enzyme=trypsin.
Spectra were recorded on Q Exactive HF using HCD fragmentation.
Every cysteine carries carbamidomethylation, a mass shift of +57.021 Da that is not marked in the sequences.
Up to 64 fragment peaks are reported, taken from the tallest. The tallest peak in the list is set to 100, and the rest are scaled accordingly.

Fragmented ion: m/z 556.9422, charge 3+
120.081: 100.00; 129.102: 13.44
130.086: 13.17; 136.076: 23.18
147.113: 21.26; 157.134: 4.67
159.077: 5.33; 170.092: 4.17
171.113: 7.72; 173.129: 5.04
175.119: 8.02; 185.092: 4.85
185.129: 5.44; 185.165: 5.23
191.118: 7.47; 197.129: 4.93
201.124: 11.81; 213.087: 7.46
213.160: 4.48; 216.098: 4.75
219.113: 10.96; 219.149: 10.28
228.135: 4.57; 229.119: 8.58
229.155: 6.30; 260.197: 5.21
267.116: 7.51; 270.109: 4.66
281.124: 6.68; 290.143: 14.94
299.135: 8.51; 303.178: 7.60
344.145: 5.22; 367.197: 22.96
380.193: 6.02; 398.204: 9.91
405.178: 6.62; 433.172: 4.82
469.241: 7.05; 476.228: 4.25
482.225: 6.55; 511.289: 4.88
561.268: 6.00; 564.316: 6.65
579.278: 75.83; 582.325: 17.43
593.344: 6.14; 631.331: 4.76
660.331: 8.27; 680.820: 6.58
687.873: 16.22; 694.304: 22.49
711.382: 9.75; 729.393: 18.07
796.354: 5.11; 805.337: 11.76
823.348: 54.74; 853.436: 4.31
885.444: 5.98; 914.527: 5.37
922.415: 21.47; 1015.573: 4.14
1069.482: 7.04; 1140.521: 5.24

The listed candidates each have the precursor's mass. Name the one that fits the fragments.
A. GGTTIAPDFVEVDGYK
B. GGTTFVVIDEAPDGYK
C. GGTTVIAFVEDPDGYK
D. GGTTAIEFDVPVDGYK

GGTTVIAFVEDPDGYK, candidate C. Matches (b and y ions) = 4 for A, 6 for B, 11 for C and 4 for D.

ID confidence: firm, 99%
Fragment annotation:
120.081	imm. F
129.102	y1-18
130.086	y1-17
136.076	imm. Y
147.113	y1
157.134	int(IA-28)
159.077	int(GT)
173.129	int(TV-28)
185.092	int(DP-28)
185.129	int(IA)
185.165	int(VI-28)
191.118	int(AF-28)
201.124	int(TV)
213.087	int(DP)
213.160	int(VI)
216.098	b3
219.113	int(AF)
229.119	int(VE)
270.109	int(PDG)
290.143	y5^2
299.135	b4-18
344.145	int(VED)
367.197	y3
398.204	b5-18
433.172	int(PDGY)
482.225	y4
511.289	b6-18
561.268	y5-18
579.278	y5
582.325	b7-18
694.304	y6
729.393	b8-18
805.337	y7-18
823.348	y7
922.415	y8
1069.482	y9
1140.521	y10